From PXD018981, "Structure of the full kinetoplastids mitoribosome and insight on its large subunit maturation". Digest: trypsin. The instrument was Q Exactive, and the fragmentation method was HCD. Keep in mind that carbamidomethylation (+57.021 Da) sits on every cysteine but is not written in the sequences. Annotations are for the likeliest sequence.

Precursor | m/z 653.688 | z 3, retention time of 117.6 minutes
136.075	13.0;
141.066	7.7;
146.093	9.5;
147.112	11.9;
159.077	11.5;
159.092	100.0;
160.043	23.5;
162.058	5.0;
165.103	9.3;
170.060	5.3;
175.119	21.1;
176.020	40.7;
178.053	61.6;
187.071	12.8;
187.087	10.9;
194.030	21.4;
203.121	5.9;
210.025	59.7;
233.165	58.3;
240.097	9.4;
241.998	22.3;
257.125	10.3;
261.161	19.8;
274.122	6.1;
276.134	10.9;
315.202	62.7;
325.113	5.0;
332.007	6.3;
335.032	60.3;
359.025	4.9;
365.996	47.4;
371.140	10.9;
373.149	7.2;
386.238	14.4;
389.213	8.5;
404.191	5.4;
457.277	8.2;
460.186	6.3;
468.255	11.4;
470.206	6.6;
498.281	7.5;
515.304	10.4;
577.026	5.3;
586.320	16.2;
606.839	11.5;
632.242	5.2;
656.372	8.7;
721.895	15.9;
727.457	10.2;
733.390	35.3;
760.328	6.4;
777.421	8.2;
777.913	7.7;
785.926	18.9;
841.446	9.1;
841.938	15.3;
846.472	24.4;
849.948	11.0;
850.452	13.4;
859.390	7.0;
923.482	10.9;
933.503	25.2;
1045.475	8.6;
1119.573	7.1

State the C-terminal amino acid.
The residue is arginine (R).

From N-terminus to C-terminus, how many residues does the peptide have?
Peptide length = 16 residues.

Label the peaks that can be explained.
- 175.12: y1
- 515.30: y4
- 727.46: y6
- 606.84: y10++
- 656.37: y11++
- 721.90: y12++
- 785.93: y13++
- 849.95: y14++
- 923.48: y15++
- 261.16: b2
- 389.21: b3
- 498.28: y4-NH3
- 777.42: y13-NH3++
- 841.45: y14-NH3++
- 233.17: a2
- 404.19: internal-FQQ
- 850.45: y14++ 13C

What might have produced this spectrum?
LFQQMVLQEDLVPSRR (99%)